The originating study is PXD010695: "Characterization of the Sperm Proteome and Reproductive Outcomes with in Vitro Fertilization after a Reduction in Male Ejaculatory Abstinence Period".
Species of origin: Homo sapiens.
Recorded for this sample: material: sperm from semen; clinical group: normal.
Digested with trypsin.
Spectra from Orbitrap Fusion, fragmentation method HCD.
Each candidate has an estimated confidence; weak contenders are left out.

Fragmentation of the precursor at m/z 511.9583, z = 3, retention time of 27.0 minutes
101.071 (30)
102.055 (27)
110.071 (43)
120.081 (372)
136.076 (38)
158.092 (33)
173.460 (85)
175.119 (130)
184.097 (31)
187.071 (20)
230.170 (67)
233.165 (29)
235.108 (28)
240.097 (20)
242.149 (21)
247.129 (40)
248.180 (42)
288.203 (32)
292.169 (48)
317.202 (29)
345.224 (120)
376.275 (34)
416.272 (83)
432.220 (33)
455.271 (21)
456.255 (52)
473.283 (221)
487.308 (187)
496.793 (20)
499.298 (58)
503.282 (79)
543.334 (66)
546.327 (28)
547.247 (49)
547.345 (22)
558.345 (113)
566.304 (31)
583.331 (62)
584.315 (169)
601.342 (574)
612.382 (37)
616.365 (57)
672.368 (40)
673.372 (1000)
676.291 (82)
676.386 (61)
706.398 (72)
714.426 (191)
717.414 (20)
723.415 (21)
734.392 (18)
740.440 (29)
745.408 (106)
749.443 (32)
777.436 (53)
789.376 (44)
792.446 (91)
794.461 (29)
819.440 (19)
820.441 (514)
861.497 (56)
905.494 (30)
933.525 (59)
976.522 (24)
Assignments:
| m/z | ion |
|---|---|
| 175.119 | y1 +R |
| 288.203 | y2 +I |
| 345.224 | y3 +G |
| 473.283 | y4 +Q |
| 601.342 | y5 +Q |
| 714.426 | y6 +I |
| 861.497 | y7 +F |
| 976.522 | y8 +D |
| 317.202 | b1 +[+229.1629]-S |
| 416.272 | b2 +V |
| 487.308 | b3 +A |
| 558.345 | b4 +A |
| 673.372 | b5 +D |
| 820.441 | b6 +F |
| 933.525 | b7 +I |
| 158.092 | y1-NH3 |
| 455.271 | y4-H2O |
| 456.255 | y4-NH3 |
| 584.315 | y5-NH3 |
| 792.446 | a6 |
| 187.071 | internal-AD |
| 242.149 | internal-IQ |
| 101.071 | immonium Q |
| 120.081 | immonium F |
| 230.170 | intact tag |
Peptide candidates: {"[+229.1629]-SVAADFIQQGIR": "almost certain, 99%"}
Elemental formula: C65[13C]4H113N18[15N]O20; Calculated mass: 1532.8514 Da; Share of listed intensity explained: 72%; Source protein: Dehydrogenase/reductase SDR family member 6 (BDH2, Q9BUT1); Organism: Homo sapiens; Stretches of unproven order: none